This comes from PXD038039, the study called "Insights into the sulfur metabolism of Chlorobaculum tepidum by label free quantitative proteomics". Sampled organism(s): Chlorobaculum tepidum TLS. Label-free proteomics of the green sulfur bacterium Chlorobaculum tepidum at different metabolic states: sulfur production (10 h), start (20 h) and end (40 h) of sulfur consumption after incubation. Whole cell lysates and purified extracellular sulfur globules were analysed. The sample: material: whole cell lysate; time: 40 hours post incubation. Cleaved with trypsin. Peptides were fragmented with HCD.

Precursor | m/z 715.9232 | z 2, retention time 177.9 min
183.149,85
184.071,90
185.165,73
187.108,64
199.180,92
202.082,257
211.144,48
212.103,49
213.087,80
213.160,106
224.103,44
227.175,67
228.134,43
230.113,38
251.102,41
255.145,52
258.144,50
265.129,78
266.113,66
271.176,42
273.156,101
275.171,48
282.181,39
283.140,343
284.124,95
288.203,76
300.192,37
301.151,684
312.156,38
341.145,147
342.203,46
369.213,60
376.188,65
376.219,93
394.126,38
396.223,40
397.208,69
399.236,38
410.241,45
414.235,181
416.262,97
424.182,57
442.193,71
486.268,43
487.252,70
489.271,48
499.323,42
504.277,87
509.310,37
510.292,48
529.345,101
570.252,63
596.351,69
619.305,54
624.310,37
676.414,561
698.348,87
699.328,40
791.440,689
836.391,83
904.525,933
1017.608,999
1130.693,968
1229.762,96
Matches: {"NSVLLIDFIQIR": "confident"}
Mods: none; Molecular formula: C66H111N17O18; Calculated mass: 1429.8293 Da; Backbone bonds with an ion: 9 of 11; Protein's organism: Chlorobaculum tepidum
Fragment ions: 184.071 (b2-18), 185.165 (internal-VL-28), 187.108 (internal-SV), 199.180 (internal-LL-28), 202.082 (b2), 213.160 (internal-VL), 227.175 (internal-LL), 271.176 (y2-17), 273.156 (a3), 282.181 (internal-SVL-18), 283.140 (b3-18), 284.124 (b3-17), 288.203 (y2), 300.192 (internal-SVL), 301.151 (b3), 342.203 (internal-LID), 376.188 (internal-IDF), 396.223 (y6^2+), 397.208 (b4-17), 399.236 (y3-17), 414.235 (b4), 416.262 (y3), 489.271 (internal-LIDF), 509.310 (y8^2+), 510.292 (b5-17), 529.345 (y4), 676.414 (y5), 791.440 (y6), 904.525 (y7), 1017.608 (y8), 1130.693 (y9), 1229.762 (y10)